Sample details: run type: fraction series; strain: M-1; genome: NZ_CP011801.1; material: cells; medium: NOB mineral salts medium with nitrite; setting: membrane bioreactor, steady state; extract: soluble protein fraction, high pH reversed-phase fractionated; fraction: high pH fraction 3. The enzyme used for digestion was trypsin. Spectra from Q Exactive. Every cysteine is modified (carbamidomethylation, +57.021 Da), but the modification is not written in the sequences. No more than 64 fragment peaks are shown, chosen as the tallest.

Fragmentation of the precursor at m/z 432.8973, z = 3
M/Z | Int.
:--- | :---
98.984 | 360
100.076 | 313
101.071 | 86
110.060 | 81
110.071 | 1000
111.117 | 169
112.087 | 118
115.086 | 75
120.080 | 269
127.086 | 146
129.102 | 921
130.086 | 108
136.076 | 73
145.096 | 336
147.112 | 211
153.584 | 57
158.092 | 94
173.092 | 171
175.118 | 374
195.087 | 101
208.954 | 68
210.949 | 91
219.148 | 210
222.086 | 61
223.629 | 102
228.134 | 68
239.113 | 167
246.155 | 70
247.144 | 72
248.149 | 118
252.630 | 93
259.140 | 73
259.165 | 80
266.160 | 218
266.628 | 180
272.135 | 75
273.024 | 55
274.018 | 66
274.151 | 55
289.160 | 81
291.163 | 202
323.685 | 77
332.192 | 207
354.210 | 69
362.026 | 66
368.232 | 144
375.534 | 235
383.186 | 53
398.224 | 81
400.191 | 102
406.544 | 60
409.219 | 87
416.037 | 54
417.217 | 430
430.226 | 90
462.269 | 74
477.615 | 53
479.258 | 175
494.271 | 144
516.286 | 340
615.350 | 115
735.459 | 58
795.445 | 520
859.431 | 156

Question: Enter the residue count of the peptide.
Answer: Peptide length = 11 residues.

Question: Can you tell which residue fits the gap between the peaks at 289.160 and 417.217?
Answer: Observed difference: 128.057. Matching residue: glutamine (Q). Residue mass: 128.059.

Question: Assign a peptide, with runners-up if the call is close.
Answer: ATHKPM[Oxidation]VVQNR
Confidence: high, 99%
Competing matches: none found

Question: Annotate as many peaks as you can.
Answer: imm H 110.07 | y7-CH4SO 795.45 | y3 417.22 | y1 175.12 | y4 516.29 | a2 145.10 | y9+++ 375.53 | b2 173.09 | y7 859.43 | y8++ 494.27 | imm R-NH3 112.09 | y5 615.35 | y3-NH3 400.19 | y1-NH3 158.09 | y7++ 430.23 | y10+++ 409.22 | imm Q 101.07 | y2 289.16 | y7-CH4SO++ 398.22 | y2-NH3 272.14 | y8-CH4SO++ 462.27